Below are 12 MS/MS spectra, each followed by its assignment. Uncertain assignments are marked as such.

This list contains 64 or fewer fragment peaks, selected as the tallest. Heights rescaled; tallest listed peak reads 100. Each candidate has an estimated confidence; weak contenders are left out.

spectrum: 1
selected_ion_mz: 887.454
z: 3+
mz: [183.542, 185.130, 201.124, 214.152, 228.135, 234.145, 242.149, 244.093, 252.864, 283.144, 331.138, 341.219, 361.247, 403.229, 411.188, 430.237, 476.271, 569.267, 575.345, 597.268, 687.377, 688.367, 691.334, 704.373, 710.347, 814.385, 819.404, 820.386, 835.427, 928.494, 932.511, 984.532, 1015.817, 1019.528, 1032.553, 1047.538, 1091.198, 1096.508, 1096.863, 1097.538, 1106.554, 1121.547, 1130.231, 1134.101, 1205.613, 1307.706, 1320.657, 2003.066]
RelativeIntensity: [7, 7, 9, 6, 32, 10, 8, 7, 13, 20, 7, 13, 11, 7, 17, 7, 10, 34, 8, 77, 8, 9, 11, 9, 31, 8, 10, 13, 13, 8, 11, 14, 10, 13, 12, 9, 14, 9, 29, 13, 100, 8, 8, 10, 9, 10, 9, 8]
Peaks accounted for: 185.130 (internal AL); 201.124 (internal SL); 228.135 (internal VQ); 242.149 (internal QL); 341.219 (internal LVQ); 361.247 (y3); 411.188 (b4); 597.268 (b5); 704.373 (y6); 710.347 (b6); 819.404 (y7); 932.511 (y8); 1019.528 (y9); 1032.553 (y18++); 1106.554 (y10); 1205.613 (y11)
What it could be:
- [Gln->pyro-Glu]-QALDWLVQLYNQVSSLDDEVLTK (high, 90%)
Protein's organism: Nematostella vectensis; Measured neutral mass: 2659.340 Da; Residues the ladder does not order: Q1-D4, V7-Q12, D18-V20, L21-K23

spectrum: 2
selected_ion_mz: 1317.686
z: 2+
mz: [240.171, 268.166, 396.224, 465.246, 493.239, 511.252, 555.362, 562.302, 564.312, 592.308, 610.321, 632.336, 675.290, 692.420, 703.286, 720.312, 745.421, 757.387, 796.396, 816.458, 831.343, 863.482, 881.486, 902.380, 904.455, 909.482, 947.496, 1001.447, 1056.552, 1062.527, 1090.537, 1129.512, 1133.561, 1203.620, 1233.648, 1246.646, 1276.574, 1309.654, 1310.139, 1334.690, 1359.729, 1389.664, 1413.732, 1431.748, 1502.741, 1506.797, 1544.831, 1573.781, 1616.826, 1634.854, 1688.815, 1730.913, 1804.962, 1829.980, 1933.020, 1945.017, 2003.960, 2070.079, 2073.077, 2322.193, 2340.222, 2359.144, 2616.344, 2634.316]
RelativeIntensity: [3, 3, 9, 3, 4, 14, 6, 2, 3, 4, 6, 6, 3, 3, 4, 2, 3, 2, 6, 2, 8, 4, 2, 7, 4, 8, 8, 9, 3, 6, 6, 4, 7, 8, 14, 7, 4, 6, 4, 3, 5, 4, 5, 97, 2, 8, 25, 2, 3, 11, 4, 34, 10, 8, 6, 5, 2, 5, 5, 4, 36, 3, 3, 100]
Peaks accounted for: 268.166 (internal PGI); 396.224 (internal PGIQ); 511.252 (internal PGIQD); 555.362 (y5); 562.302 (b5); 610.321 (internal PGIQDV); 692.420 (y6); 863.482 (y8); 904.455 (b8); 1090.537 (b9); 1203.620 (b10); 1233.648 (y11); 1334.690 (y12); 1413.732 (y13-H2O); 1431.748 (y13); 1544.831 (y14); 1730.913 (y15); 1829.980 (y16); 1945.017 (y17); 2073.077 (y18); 2340.222 (y21)
What it could be:
- FFPGIQDVWLPTPSWGNHGPILR (very high, 99%)
Protein's organism: Nematostella vectensis; Measured neutral mass: 2633.357 Da; Residues the ladder does not order: P3-I5, P13-W15, G16-N17, G19-R23

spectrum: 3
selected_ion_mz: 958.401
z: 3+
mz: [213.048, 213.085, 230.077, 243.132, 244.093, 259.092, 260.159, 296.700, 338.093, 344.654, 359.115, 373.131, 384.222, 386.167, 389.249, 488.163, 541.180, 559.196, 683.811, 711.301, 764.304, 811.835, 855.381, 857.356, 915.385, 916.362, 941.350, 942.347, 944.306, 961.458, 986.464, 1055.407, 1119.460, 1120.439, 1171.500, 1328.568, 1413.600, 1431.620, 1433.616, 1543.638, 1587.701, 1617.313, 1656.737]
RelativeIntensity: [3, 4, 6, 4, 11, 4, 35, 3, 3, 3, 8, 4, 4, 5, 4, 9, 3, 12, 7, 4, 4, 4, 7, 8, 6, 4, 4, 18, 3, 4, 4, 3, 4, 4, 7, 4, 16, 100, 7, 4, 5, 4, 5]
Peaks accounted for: 230.077 (internal DGG); 244.093 (internal GGE); 386.167 (b4); 389.249 (y3); 488.163 (internal EDEN); 961.458 (y8); 1119.460 (y20++); 1413.600 (y12-H2O); 1431.620 (y12); 1587.701 (y14)
What it could be:
- AADQSYEDGGEYGVPDEEDENDVKNK (low, 60%)
Measured neutral mass: 2872.181 Da

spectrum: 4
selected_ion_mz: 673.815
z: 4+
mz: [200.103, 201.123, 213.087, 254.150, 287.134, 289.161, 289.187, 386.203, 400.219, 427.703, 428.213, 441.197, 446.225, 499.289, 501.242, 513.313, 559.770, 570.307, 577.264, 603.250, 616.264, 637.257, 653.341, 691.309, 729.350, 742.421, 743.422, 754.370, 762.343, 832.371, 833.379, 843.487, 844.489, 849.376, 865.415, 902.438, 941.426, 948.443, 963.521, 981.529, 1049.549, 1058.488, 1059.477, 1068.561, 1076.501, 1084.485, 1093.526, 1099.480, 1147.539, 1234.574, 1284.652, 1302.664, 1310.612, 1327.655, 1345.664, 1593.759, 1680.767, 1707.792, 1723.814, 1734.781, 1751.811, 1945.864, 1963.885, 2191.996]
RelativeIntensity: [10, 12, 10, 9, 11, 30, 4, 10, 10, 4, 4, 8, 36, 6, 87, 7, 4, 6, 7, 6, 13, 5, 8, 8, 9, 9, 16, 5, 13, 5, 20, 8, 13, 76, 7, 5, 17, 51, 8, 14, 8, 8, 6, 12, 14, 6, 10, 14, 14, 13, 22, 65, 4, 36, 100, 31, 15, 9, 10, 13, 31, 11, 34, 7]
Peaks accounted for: 289.161 (y2); 427.703 (b8++); 441.197 (internal PDLD); 501.242 (y4); 616.264 (y5); 729.350 (y6); 832.371 (b15-NH3++); 941.426 (y8); 1099.480 (b10); 1593.759 (y14); 1680.767 (b15); 1707.792 (y15); 1723.814 (a16); 1734.781 (b16-NH3); 1751.811 (b16); 1945.864 (b18-H2O); 1963.885 (b18); 2191.996 (b20)
What it could be:
- LKDGHTSDMNPDRVNAPDLDPDNR (high, 90%)
Measured neutral mass: 2691.231 Da; Residues the ladder does not order: L1-D8, P11-N15, P17-D18, P21-D22, N23-R24

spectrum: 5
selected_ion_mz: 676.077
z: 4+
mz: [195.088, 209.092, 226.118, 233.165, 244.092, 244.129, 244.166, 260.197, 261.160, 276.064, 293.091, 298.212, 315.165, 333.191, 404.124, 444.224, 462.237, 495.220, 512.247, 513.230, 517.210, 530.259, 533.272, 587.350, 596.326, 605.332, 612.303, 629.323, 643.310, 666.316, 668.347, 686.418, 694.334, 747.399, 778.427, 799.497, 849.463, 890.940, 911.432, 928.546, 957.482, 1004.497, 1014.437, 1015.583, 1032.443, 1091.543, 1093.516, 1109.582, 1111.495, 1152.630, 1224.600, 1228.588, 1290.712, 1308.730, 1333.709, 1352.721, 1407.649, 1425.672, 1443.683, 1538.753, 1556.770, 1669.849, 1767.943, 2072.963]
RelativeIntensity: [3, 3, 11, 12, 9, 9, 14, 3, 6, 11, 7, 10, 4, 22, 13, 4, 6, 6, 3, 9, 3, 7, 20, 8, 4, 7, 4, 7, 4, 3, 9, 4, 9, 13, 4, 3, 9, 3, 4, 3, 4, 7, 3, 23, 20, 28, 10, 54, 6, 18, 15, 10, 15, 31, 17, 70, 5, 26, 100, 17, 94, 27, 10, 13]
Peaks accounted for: 195.088 (internal GH); 226.118 (internal AAT-H2O); 244.092 (internal DQ); 244.129 (internal AAT); 276.064 (internal C[Carbamidomethyl]D); 315.165 (y5-NH3++); 333.191 (y2); 404.124 (internal C[Carbamidomethyl]DQ); 444.224 (y3-H2O); 462.237 (y3); 512.247 (b6-H2O); 513.230 (b6-NH3); 530.259 (b6); 533.272 (y4); 612.303 (b7-NH3); 629.323 (b7); 643.310 (y12++); 747.399 (y6); 890.940 (y17-NH3++); 1004.497 (y9); 1014.437 (b10-H2O); 1032.443 (b10); 1091.543 (y10); 1228.588 (y11); 1425.672 (y14-H2O); 1443.683 (y14); 1538.753 (y15-H2O); 1556.770 (y15); 1669.849 (y16); 2072.963 (y19)
What it could be:
- VASTNGVC[Carbamidomethyl]DQLIGTGHSDAATIAEWK (very high, 99%)
Protein's organism: Nematostella vectensis; Measured neutral mass: 2700.279 Da; Residues the ladder does not order: V1-G6, C8-Q10, G13-T14, D18-A20, T21-I22, W25-K26

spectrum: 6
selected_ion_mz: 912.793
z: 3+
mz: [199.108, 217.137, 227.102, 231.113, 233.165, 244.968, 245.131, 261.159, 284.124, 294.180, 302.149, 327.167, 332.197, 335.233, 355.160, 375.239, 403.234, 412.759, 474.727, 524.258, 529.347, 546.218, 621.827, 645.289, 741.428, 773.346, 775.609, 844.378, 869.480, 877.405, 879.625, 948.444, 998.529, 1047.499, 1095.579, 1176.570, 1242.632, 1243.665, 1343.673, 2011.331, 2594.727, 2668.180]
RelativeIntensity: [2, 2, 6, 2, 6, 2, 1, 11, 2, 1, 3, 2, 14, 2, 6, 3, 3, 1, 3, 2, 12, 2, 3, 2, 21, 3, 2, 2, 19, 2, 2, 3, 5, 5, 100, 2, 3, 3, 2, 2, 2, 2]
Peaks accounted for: 199.108 (internal PE-CO); 227.102 (internal PE); 233.165 (a2); 261.159 (b2); 284.124 (internal APD); 332.197 (b3); 355.160 (internal AAPD); 375.239 (a4); 403.234 (b4); 529.347 (y5); 546.218 (internal PDDFA); 621.827 (y12++); 645.289 (internal PDDFAV); 741.428 (y7); 869.480 (y9); 877.405 (b8); 948.444 (b9); 998.529 (y10); 1047.499 (b10); 1095.579 (y11); 1242.632 (y12); 1343.673 (y13)
What it could be:
- IFAAPDDFAVQAFTFPEGAPDGILAR (very high, 99%)
Protein's organism: Nematostella vectensis; Measured neutral mass: 2735.357 Da; Residues the ladder does not order: I1-F2, P5-F8, Q11-F13, G18-A19, P20-D21, G22-R26

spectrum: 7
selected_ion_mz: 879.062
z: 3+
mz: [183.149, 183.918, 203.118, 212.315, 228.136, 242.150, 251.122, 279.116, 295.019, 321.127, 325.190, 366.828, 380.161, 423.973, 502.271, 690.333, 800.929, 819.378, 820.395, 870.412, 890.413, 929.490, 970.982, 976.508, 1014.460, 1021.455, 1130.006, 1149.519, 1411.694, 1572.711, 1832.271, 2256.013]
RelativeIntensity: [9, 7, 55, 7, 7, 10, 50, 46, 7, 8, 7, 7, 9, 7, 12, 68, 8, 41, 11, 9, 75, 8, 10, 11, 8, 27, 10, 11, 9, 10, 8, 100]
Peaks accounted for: 242.150 (internal LQ); 251.122 (a2); 279.116 (b2); 380.161 (b3); 502.271 (y4); 690.333 (y6); 819.378 (y7); 890.413 (y8); 1014.460 (y17++); 1021.455 (y9); 1149.519 (y10); 1572.711 (y13); 2256.013 (y19)
What it could be:
- FMTPMNFGHYFLQMAEGMVNNR (high, 90%)
Protein's organism: Nematostella vectensis; Measured neutral mass: 2634.164 Da; Residues the ladder does not order: F1-M2, P4-M5, N6-H9, Y10-L12, G17-M18, V19-R22

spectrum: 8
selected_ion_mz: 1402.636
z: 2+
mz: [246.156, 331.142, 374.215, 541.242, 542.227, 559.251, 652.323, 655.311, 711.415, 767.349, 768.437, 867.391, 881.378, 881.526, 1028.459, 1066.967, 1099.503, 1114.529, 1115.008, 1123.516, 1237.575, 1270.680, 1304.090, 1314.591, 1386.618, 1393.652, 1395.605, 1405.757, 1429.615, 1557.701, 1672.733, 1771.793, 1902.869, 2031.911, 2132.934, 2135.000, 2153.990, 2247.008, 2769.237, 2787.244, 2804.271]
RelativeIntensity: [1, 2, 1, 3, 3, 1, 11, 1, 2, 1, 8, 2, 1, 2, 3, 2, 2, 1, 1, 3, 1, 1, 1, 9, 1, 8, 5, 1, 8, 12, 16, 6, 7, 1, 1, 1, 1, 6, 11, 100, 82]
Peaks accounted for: 246.156 (y2); 331.142 (b3); 374.215 (y3); 541.242 (b5-H2O); 542.227 (b5-NH3); 559.251 (b5); 652.323 (y5); 655.311 (b6-NH3); 767.349 (y6); 881.378 (y7); 1028.459 (y8); 1066.967 (y18++); 1099.503 (y9); 1114.529 (b10-H2O); 1115.008 (y19-NH3++); 1123.516 (y19++); 1237.575 (y21++); 1314.591 (y11); 1393.652 (prec-H2O++); 1429.615 (y12); 1557.701 (y13); 1672.733 (y14); 1771.793 (y15); 1902.869 (y16); 2031.911 (y17); 2132.934 (y18); 2804.271 (prec)
What it could be:
- QAMLDLTEMVDKDTNAFNDFMQAR (very high, 99%)
Protein's organism: Nematostella vectensis; Measured neutral mass: 2803.257 Da; Residues the ladder does not order: Q1-M3, L4-D5, T14-N15, F20-M21, A23-R24

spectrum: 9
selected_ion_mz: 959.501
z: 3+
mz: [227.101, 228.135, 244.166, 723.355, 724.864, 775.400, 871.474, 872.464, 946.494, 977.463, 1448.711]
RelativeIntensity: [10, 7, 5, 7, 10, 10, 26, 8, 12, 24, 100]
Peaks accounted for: 227.101 (internal PE); 228.135 (internal NL); 724.864 (y12++); 775.400 (y6); 871.474 (b8-H2O); 872.464 (b8-NH3); 977.463 (y8); 1448.711 (y12)
What it could be:
- TIAQNLTFPEIVTPFNIDSMQELVR (low, 60%)
Measured neutral mass: 2875.481 Da

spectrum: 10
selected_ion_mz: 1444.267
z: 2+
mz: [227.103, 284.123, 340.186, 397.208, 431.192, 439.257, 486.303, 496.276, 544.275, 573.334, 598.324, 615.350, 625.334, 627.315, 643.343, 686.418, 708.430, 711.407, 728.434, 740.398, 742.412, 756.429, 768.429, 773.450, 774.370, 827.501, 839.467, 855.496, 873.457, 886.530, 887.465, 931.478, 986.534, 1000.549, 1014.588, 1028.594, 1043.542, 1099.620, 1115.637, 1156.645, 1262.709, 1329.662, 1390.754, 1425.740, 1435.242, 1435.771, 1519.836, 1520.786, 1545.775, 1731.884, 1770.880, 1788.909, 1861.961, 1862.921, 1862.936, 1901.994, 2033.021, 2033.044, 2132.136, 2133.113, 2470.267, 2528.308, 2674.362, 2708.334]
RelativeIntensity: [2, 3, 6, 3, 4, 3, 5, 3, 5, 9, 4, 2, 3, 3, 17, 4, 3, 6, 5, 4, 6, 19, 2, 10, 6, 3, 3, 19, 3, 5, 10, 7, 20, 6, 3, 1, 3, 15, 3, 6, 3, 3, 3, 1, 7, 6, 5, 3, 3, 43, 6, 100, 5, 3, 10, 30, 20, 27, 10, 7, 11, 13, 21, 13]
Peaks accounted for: 227.103 (internal PE); 284.123 (internal GPE); 340.186 (internal PEL); 397.208 (internal GPEL); 431.192 (internal FGPE); 439.257 (internal PELV); 486.303 (y5); 573.334 (y6); 615.350 (a6); 625.334 (b6-H2O); 643.343 (b6); 686.418 (y7); 728.434 (a7); 756.429 (b7); 773.450 (y8); 827.501 (a8); 855.496 (b8); 886.530 (y9); 986.534 (b9); 1014.588 (y10); 1099.620 (b10); 1115.637 (y11); 1156.645 (b11); 1262.709 (y12); 1329.662 (y25-NH3++); 1390.754 (y13); 1731.884 (y16); 1770.880 (y17-H2O); 1788.909 (y17); 1901.994 (y18); 2033.044 (y19); 2528.308 (y24)
What it could be:
- VIFGPELVMLGPDEQFTQLSISGGKPK (very high, 99%)
Measured neutral mass: 2886.519 Da; Residues the ladder does not order: V1-F3, G4-E6, P12-E14, G23-K27

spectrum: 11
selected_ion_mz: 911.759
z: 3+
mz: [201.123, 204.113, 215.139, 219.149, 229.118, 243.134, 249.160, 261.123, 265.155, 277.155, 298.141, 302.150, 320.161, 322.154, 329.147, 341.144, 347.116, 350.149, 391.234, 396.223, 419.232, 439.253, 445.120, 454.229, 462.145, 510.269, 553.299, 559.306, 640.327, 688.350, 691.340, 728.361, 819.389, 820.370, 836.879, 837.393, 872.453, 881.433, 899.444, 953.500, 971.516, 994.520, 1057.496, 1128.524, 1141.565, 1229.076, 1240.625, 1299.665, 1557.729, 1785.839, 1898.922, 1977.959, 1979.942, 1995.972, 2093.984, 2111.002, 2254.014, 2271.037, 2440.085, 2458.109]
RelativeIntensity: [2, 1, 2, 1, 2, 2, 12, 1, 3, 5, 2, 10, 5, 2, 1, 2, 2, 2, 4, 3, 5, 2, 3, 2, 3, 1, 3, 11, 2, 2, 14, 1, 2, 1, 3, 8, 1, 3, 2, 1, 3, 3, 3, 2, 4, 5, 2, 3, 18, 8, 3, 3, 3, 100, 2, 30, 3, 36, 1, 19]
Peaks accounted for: 201.123 (internal SI); 229.118 (internal LD); 243.134 (y4-NH3++); 249.160 (a2); 277.155 (b2); 322.154 (internal YW-CO); 347.116 (internal WC[Carbamidomethyl]); 350.149 (internal YW); 439.253 (internal DPIL); 462.145 (internal WC[Carbamidomethyl]D); 559.306 (y5); 819.389 (y7-H2O); 820.370 (y7-NH3); 836.879 (y14++); 837.393 (y7); 1557.729 (y13); 1785.839 (y15); 1898.922 (y16); 1977.959 (y17-H2O); 1995.972 (y17); 2093.984 (y18-NH3); 2111.002 (y18); 2254.014 (y19-NH3); 2271.037 (y19); 2440.085 (y20-NH3)
What it could be:
- LYWC[Carbamidomethyl]DPILDYIESIDYDGGNRR (high, 90%)
Protein's organism: Nematostella vectensis; Measured neutral mass: 2732.255 Da; Residues the ladder does not order: L1-Y2, Y10-D15, Y16-D17, G18-R22

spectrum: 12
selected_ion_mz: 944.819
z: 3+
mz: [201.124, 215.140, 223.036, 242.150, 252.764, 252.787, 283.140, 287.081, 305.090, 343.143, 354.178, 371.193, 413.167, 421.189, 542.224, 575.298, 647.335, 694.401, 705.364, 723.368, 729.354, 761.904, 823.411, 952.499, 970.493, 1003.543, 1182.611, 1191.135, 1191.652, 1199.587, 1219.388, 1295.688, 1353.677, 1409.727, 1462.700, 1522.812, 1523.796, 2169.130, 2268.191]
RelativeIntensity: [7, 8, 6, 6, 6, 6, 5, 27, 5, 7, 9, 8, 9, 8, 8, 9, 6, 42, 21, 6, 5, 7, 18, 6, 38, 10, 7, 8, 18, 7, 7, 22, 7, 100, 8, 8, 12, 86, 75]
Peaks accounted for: 242.150 (internal QL); 287.081 (b3-H2O); 305.090 (b3); 371.193 (internal LEQ); 421.189 (internal C[Carbamidomethyl]FL); 694.401 (y5); 705.364 (y12++); 761.904 (y13++); 952.499 (y7-H2O); 1003.543 (y17++); 1191.135 (y20++); 1295.688 (y10); 1409.727 (y12); 1522.812 (y13); 2169.130 (y18); 2268.191 (y19)
What it could be:
- GSC[Carbamidomethyl]FLVYLEQLLGGPEVFEPFFRK (high, 90%)
Measured neutral mass: 2831.435 Da; Residues the ladder does not order: G1-C3, L8-L11, P15-E19, P20-K24

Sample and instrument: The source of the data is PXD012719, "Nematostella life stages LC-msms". Sample from Nematostella vectensis. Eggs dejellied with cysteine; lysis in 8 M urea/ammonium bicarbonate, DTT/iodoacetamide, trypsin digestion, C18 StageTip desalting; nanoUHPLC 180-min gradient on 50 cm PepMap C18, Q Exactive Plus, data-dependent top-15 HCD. The digesting enzyme was trypsin. Peaks come from MaxQuant's processed lists, in which most multiply charged fragments are given as 1+.